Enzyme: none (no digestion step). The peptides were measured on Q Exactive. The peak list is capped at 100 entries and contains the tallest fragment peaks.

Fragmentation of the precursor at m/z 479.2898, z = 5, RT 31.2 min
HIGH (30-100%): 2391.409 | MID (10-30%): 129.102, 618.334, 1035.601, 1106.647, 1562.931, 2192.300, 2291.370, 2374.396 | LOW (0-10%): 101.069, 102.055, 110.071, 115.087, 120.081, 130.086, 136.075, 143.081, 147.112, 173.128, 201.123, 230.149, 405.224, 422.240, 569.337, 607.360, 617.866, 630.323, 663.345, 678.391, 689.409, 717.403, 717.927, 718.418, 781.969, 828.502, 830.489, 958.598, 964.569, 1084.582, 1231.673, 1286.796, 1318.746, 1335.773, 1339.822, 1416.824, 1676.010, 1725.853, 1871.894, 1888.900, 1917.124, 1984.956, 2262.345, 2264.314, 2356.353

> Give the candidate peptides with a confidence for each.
{"TVRFNVLKVTKAAGTKKQFQK": "confident"}

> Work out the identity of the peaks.
147.112 = y(1), 422.240 = y(3), 678.391 = y(5), 964.569 = y(8), 1035.601 = y(9), 1106.647 = y(10), 617.866 = y(11)^2, 1335.773 = y(12), 717.927 = y(13)^2, 1562.931 = y(14), 781.969 = y(14)^2, 1676.010 = y(15), 2192.300 = y(19), 2291.370 = y(20), 201.123 = b(2), 618.334 = b(5), 717.403 = b(6), 830.489 = b(7), 1286.796 = b(11), 129.102 = y(1)-H2O, 130.086 = y(1)-NH3, 1318.746 = y(12)-NH3, 1416.824 = y(13)-H2O, 1339.822 = b(12)-H2O, 173.128 = a(2), 689.409 = a(6), 120.081 = immonium F

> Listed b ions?
b2, b5, b6, b7 and b11.

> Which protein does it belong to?
Small ribosomal subunit protein uS17 (Rps11, P62281), residues 137 to 157; the same sequence is also encoded elsewhere (other genes: 1).